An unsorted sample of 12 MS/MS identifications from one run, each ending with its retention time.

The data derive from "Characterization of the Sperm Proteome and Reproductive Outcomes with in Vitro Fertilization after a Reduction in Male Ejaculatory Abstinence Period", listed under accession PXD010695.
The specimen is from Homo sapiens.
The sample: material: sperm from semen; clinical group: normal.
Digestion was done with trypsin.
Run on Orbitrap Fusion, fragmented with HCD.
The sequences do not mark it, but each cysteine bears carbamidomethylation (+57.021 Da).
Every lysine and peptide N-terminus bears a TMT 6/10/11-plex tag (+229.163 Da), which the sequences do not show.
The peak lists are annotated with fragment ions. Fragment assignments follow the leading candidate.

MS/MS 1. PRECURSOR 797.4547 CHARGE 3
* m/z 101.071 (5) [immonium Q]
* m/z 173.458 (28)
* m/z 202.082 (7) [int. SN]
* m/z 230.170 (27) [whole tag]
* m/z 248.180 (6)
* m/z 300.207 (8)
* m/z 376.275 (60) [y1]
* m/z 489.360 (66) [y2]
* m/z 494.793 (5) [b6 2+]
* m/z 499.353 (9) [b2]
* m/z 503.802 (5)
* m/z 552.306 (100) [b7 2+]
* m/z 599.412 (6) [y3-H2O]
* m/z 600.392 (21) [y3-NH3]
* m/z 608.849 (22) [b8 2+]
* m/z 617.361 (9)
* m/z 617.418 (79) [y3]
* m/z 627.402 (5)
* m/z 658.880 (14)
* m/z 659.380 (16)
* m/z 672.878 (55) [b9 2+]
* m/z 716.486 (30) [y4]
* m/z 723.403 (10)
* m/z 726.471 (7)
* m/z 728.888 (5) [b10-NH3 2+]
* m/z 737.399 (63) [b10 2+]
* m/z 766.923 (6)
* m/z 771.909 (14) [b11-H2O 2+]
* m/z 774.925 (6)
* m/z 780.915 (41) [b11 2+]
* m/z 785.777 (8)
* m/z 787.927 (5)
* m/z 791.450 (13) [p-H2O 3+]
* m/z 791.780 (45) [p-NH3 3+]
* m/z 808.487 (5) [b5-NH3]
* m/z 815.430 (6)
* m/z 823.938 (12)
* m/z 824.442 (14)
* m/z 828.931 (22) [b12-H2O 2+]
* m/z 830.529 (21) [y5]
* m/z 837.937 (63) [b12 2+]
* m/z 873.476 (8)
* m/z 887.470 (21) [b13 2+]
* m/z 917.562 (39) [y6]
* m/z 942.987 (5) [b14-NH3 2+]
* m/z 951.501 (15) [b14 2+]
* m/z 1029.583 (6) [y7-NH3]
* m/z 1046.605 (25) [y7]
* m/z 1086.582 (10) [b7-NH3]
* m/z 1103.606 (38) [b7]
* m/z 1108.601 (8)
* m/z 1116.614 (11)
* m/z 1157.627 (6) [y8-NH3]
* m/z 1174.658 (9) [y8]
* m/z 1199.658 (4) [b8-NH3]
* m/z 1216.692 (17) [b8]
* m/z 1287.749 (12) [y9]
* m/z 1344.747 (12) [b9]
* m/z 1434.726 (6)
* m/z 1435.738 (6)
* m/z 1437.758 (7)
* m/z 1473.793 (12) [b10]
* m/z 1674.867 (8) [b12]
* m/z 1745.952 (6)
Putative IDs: {"LRPQTYDLQESNVQLK": "high, 99%"}
Elution time: 22.4 minutes

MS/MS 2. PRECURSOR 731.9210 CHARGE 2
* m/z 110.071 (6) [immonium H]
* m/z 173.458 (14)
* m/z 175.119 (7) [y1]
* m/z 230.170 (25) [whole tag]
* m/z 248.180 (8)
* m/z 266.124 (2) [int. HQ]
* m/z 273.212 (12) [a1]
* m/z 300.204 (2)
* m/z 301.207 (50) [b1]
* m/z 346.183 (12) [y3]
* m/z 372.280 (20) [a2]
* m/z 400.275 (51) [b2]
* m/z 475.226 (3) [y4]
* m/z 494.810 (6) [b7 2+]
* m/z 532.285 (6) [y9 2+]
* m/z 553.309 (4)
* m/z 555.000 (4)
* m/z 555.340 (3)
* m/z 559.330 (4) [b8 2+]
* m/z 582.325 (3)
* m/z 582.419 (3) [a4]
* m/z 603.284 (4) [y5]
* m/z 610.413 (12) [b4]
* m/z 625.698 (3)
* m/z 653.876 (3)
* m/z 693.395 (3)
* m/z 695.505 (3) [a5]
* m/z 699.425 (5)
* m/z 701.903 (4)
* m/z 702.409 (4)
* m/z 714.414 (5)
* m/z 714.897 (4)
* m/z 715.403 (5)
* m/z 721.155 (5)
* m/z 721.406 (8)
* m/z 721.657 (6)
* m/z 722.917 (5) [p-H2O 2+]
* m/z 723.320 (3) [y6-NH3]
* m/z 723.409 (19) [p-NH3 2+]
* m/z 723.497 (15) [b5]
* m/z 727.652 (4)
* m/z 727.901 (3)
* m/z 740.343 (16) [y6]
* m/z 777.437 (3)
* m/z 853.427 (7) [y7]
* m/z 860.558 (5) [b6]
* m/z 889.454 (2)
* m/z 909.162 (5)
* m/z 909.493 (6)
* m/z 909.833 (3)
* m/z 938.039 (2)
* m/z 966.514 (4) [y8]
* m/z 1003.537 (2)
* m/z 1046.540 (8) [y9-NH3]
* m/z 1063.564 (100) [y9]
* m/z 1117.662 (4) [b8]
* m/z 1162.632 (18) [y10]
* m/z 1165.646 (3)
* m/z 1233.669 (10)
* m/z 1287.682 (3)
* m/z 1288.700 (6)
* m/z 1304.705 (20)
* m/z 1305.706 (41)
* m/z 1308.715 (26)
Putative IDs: {"AVPLIHQEGNR": "high, 99%"}
Elution time: 16.4 minutes

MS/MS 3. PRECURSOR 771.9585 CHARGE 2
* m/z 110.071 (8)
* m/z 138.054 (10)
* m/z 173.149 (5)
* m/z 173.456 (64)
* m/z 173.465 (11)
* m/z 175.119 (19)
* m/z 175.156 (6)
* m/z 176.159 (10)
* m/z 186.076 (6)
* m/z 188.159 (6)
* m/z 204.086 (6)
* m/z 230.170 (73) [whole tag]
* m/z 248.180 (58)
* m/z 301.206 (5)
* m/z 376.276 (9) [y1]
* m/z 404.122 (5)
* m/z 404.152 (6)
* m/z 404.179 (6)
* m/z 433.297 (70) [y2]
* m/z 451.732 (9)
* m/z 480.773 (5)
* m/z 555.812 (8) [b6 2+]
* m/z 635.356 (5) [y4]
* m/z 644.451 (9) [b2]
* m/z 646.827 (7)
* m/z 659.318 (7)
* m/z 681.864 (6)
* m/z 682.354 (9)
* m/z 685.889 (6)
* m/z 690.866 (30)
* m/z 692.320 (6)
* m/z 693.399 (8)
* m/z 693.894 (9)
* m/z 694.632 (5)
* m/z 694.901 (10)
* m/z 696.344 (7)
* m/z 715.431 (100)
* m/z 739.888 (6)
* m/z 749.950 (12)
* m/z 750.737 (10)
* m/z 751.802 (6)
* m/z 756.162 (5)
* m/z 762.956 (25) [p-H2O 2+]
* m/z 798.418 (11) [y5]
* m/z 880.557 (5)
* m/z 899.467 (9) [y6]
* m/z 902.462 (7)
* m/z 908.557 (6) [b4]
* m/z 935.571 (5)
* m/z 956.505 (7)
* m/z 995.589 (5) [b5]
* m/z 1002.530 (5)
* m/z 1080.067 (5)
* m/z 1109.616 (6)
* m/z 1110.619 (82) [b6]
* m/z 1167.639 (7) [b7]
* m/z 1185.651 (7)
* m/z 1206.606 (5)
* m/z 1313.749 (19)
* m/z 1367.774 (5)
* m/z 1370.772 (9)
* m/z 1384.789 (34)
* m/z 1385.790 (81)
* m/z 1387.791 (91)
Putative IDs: {"GKTYSDGK": "high, 98%"}
Elution time: 13.2 minutes

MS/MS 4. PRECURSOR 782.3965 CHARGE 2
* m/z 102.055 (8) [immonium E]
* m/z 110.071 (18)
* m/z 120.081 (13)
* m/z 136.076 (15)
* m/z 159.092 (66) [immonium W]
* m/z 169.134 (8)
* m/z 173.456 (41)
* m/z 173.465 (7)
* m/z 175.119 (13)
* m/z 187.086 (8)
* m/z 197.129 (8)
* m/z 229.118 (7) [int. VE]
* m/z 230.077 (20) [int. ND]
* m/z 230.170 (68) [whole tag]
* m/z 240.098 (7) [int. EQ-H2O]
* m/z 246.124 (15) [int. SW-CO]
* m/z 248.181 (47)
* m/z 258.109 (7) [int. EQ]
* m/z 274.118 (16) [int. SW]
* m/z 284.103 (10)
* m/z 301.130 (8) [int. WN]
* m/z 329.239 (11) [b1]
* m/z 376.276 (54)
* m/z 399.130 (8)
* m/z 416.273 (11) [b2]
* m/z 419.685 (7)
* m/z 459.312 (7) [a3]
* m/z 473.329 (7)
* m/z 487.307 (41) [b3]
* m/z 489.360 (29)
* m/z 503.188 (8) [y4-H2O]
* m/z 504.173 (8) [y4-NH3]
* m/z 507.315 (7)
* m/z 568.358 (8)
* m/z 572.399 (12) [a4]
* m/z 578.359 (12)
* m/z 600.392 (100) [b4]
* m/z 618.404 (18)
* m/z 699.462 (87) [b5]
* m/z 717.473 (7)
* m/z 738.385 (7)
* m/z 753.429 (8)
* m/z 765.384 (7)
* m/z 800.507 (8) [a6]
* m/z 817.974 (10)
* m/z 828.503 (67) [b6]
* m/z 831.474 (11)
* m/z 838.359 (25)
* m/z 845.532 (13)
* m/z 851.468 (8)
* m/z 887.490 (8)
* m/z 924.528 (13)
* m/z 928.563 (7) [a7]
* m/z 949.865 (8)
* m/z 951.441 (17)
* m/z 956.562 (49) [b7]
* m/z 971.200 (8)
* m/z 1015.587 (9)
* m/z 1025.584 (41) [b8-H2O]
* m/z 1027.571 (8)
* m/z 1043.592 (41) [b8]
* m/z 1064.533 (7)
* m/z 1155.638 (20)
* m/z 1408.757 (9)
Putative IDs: {"VSAIVEQSWNDS": "high, 99%"}
Elution time: 29.9 minutes

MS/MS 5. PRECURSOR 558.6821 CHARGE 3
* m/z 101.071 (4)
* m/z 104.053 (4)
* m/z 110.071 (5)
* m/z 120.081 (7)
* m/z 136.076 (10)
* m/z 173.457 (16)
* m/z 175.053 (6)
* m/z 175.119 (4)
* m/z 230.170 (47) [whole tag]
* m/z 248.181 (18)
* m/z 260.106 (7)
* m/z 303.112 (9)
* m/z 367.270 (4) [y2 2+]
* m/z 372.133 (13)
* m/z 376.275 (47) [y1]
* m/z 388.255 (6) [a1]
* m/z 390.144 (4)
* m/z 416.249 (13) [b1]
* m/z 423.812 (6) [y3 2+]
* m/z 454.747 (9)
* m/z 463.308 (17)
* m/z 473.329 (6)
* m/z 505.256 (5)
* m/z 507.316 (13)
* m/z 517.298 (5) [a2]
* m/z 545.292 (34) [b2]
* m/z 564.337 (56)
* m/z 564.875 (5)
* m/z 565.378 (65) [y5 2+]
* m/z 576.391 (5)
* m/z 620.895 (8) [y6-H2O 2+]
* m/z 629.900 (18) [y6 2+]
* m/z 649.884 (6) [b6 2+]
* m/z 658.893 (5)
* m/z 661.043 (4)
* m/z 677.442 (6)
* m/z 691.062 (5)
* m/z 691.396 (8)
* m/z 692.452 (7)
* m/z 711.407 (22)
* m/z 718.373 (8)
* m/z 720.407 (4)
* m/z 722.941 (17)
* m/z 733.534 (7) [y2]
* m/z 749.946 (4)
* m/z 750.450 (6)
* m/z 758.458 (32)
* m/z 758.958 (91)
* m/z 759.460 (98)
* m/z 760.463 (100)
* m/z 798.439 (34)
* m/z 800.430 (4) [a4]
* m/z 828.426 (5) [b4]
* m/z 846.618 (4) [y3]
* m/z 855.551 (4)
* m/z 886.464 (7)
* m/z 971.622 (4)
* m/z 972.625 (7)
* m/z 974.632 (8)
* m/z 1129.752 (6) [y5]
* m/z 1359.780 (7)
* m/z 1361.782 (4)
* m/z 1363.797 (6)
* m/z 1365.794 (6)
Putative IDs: {"WEPWIKK": "high, 99%"}
Further peaks fit a co-eluting peptide: SQWSPALTISK, 3+, precursor 559.33. Ions: y2 463.308, y3 576.391, y4 677.442, b4 718.373, b6 886.464, y10 1359.780
Elution time: 27.2 minutes

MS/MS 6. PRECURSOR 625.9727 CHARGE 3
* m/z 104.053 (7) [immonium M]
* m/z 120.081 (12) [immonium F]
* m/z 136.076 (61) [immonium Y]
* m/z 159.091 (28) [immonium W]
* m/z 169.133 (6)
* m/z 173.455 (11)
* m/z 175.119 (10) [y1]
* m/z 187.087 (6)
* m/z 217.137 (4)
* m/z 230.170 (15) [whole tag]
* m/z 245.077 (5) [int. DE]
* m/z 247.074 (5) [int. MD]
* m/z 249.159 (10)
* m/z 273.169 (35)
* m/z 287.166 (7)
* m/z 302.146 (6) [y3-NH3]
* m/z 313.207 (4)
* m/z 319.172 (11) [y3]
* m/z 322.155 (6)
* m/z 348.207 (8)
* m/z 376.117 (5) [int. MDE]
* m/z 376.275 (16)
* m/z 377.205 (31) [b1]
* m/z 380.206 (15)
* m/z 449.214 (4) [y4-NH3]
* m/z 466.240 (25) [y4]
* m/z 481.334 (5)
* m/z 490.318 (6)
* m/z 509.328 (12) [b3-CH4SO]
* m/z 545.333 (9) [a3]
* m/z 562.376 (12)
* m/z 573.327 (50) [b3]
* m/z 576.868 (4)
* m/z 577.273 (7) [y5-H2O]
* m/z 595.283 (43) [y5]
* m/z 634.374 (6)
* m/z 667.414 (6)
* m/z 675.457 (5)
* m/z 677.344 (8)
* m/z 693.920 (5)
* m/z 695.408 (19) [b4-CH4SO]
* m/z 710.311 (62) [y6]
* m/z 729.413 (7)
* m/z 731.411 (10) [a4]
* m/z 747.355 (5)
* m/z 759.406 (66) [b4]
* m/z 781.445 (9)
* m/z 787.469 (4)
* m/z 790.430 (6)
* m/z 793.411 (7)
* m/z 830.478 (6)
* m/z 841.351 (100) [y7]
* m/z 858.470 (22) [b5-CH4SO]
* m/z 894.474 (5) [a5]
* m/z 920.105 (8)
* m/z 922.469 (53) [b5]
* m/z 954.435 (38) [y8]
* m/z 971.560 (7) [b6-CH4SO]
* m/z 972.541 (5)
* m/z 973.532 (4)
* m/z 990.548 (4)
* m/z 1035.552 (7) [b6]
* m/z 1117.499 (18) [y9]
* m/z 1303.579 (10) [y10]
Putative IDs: {"M[+15.9949]PVWYIMDEFGSR": "high, 99%"}
Further peaks fit a co-eluting peptide: FGQDIISPLLSVK, 3+, precursor 625.72. Ions: y1 376.275, y3 562.376, y4 675.457, b4 677.344, b5 790.430, b7 990.548
Elution time: 34.6 minutes

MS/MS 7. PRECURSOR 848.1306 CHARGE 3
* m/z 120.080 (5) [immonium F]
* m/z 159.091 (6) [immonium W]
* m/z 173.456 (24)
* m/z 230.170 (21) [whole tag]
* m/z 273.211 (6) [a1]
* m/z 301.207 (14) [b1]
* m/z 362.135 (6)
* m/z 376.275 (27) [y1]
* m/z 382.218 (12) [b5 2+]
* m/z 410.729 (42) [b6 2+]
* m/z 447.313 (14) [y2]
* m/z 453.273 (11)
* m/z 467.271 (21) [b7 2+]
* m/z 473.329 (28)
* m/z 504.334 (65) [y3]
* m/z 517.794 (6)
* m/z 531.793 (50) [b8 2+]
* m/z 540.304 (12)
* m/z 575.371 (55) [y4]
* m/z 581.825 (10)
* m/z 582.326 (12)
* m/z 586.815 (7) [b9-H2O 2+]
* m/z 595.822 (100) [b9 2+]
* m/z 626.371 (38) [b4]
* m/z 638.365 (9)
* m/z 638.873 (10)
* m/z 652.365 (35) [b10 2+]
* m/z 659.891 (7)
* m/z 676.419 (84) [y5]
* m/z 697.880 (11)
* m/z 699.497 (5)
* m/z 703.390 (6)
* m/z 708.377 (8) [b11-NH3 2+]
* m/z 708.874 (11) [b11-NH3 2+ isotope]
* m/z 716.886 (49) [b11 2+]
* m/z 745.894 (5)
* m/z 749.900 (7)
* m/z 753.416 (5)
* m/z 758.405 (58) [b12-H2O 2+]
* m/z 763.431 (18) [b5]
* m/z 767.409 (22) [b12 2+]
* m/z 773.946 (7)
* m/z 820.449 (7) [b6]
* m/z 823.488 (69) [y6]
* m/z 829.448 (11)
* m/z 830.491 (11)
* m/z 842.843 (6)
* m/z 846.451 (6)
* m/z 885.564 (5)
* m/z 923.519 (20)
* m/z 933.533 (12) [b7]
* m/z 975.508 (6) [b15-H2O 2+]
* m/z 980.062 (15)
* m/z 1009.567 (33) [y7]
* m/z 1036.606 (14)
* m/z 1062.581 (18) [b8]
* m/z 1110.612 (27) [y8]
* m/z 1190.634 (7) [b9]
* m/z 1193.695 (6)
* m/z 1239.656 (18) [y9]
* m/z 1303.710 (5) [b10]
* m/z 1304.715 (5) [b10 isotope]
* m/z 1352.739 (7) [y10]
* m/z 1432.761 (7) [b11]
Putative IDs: {"APIDHGLEQLETWFTAGAK": "high, 99%"}
Elution time: 35.6 minutes

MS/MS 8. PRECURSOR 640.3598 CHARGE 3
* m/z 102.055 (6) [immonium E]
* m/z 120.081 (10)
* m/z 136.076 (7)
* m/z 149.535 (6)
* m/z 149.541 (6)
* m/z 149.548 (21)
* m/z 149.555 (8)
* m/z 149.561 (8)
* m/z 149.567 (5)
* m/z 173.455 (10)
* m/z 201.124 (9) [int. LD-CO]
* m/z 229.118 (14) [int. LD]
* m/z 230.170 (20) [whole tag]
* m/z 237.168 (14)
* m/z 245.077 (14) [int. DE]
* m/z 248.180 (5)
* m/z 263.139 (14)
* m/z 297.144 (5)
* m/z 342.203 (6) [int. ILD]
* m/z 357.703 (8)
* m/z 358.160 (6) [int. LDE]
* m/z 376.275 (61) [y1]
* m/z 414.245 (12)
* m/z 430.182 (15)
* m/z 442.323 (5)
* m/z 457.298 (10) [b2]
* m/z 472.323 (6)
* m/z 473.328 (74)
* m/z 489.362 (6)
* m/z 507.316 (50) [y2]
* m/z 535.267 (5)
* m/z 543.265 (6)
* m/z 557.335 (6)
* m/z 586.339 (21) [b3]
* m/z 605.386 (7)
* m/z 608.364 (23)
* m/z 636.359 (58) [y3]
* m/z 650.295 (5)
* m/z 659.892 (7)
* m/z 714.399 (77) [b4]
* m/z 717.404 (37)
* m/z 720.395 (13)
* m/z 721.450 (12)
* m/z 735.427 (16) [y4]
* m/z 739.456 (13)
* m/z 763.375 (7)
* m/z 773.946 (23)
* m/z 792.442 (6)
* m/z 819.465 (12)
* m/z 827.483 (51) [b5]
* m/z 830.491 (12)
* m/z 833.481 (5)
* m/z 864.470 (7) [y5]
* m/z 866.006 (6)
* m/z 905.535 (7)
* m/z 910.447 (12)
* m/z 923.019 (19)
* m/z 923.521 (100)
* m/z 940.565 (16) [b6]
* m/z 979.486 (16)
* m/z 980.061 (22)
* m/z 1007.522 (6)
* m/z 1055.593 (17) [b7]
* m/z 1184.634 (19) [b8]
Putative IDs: {"NIEQILDEVEMK": "high, 99%"}
Elution time: 35.3 minutes

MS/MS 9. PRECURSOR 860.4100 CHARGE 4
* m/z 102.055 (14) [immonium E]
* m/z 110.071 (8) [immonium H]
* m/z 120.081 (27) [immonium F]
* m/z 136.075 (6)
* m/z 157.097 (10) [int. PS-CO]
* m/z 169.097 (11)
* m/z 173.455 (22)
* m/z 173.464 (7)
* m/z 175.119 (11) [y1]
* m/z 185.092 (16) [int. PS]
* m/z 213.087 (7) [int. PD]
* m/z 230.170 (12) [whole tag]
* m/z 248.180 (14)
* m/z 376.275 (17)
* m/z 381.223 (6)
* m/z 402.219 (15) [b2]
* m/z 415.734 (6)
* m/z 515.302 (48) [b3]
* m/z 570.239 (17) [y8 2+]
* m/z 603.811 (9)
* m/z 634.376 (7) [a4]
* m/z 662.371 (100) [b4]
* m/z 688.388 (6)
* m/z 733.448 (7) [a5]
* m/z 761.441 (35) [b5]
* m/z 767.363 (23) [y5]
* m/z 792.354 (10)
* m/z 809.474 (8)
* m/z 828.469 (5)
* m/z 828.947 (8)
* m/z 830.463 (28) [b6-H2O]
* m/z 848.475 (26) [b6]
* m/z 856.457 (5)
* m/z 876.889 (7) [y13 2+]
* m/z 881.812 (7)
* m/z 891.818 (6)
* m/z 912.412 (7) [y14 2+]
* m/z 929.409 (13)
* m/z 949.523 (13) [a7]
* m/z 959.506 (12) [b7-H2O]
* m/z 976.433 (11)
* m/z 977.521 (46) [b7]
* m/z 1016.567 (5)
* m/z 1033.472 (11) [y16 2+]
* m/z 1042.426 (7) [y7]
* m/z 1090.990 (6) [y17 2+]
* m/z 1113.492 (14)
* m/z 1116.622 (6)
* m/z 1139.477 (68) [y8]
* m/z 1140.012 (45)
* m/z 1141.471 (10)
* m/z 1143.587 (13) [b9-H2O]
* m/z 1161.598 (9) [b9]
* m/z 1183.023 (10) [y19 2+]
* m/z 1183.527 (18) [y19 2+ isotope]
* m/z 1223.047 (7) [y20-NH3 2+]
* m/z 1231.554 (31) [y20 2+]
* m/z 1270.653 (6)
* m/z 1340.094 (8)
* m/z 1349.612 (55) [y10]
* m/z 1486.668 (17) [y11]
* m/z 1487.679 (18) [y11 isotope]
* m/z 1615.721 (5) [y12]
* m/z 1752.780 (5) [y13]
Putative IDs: {"GDIFVSEPSPDLEAHEHPLPCDQMFWR": "high, 99%"}
Elution time: 29.7 minutes

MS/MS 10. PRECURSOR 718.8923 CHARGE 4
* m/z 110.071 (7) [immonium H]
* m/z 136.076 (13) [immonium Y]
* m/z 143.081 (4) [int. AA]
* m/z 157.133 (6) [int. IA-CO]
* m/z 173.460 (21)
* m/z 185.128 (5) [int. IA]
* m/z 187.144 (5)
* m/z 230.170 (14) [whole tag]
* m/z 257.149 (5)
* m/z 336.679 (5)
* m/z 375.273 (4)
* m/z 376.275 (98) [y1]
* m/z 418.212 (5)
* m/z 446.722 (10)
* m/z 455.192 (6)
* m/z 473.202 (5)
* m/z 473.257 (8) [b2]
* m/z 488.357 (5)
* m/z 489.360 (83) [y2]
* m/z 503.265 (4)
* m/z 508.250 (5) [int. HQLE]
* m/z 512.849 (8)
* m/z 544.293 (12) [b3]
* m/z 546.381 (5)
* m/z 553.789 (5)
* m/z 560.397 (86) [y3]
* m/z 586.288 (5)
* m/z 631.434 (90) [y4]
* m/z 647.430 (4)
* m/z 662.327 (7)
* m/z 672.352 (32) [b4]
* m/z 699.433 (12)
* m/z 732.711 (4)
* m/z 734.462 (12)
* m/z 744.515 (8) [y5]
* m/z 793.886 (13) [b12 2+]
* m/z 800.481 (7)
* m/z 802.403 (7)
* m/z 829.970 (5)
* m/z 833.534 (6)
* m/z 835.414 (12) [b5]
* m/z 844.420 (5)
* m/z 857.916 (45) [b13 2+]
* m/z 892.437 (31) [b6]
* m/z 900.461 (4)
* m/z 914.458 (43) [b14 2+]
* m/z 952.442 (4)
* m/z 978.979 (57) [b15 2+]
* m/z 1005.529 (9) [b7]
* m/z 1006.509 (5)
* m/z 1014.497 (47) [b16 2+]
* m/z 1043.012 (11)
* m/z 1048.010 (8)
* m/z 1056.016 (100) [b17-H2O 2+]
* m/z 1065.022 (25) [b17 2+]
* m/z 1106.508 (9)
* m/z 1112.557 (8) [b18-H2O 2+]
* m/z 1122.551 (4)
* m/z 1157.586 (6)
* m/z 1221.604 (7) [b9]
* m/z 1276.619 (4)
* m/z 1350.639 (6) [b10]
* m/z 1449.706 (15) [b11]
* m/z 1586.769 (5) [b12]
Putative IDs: {"DQAQYGLTDEVHQLEATIAALK": "high, 99%"}
Elution time: 36.8 minutes

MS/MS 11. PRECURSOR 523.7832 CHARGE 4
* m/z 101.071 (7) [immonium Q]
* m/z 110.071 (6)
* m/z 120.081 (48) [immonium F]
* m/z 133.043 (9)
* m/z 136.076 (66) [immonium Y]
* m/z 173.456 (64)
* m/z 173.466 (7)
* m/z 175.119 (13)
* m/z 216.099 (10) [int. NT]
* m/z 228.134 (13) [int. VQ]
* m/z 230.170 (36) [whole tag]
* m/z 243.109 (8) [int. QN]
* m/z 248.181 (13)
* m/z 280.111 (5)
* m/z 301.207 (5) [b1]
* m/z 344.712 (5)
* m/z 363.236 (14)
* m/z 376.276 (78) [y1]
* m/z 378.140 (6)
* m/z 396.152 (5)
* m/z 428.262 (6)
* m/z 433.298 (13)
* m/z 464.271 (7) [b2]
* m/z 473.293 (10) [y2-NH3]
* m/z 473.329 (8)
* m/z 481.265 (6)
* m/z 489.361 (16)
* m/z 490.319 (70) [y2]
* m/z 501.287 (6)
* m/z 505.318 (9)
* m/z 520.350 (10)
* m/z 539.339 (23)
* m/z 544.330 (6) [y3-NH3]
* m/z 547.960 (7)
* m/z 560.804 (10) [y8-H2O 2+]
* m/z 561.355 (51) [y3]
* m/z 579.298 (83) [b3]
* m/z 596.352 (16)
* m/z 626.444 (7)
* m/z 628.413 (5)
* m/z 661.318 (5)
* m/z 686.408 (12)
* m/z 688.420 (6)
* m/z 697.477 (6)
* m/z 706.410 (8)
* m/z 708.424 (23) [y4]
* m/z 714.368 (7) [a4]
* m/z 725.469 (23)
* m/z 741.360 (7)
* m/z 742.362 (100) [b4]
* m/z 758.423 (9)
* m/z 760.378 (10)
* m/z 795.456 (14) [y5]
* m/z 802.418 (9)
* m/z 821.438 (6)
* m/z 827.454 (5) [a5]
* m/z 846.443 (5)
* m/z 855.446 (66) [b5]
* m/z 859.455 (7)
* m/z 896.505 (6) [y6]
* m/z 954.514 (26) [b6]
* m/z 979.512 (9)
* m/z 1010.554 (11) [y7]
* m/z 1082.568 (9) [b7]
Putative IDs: {"AYDYLVQNTSFANK": "high, 99%"}
Elution time: 28.6 minutes

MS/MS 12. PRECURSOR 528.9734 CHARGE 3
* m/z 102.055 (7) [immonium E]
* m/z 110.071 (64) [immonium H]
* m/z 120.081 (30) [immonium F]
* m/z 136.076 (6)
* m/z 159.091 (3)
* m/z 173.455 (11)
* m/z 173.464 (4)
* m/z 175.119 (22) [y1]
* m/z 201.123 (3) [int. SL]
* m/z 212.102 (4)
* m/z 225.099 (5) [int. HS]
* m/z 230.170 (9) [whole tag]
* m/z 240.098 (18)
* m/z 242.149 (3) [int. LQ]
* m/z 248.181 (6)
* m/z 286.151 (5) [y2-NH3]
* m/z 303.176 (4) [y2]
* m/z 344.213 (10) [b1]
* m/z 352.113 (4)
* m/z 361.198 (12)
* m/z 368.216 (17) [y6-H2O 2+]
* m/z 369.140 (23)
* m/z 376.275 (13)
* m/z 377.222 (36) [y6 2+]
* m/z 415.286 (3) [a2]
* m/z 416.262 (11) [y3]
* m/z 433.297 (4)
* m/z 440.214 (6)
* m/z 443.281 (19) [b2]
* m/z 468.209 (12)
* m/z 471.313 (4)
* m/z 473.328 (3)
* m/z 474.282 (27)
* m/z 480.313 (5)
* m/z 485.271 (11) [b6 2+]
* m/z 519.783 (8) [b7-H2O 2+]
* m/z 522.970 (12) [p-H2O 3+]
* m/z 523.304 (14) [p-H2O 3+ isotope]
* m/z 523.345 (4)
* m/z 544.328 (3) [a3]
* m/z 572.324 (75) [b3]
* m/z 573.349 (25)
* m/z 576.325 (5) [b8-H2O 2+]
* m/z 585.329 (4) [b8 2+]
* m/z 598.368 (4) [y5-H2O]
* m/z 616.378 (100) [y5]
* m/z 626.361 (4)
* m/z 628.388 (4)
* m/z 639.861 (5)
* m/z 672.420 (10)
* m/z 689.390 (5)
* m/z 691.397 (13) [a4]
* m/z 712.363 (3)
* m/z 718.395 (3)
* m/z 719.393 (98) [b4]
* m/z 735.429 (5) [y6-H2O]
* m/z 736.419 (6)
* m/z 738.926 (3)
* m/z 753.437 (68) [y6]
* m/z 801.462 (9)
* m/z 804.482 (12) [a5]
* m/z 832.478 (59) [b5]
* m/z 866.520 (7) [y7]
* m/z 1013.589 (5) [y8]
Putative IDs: {"NVEFIHSLLQR": "high, 99%"}
Elution time: 28.7 minutes